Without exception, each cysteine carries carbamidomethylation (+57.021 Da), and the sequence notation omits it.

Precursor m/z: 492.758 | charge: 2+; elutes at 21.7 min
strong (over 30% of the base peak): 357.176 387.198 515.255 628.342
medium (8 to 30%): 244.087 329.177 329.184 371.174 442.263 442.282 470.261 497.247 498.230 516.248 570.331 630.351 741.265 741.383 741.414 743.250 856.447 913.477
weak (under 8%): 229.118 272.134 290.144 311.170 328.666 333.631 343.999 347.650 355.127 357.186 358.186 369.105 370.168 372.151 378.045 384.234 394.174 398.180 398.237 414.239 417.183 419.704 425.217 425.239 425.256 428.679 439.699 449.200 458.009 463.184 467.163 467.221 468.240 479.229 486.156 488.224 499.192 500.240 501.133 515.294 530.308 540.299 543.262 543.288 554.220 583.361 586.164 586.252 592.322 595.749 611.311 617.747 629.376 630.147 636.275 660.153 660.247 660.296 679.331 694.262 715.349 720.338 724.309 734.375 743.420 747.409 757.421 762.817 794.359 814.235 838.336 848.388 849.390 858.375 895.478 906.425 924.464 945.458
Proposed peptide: AGDLIQPDR (near certain)
PTMs: none | Molecular formula: C41H69N13O15 | Monoisotopic mass: 983.5036 Da | Matched intensity: 48% | Cleavages seen: 7 of 8 | Source protein: Octanoyltransferase (lipB, Q9A6B8) | Protein positions: 60-68 | Organism: Caulobacter vibrioides
Identified fragments: y5+ 628.34, y4+ 515.26, y3+ 387.20, b4+ 357.18, y4-H2O+ 497.25, y4-NH3+ 498.23, a4+ 329.18, y7+ 856.45, a5+ 442.26, y8+ 913.48, b5+ 470.26, y6+ 741.41, y5-NH3+ 611.31, y2-H2O+ 272.13, internal DL 229.12, y8-H2O+ 895.48, y3-NH3+ 370.17, y2+ 290.14

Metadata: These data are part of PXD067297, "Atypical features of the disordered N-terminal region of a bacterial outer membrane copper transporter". Sample origin: Caulobacter vibrioides NA1000. The sample: strain: NA1000; medium: PYE. The digest was prepared with trypsin. These spectra were measured on timsTOF Pro.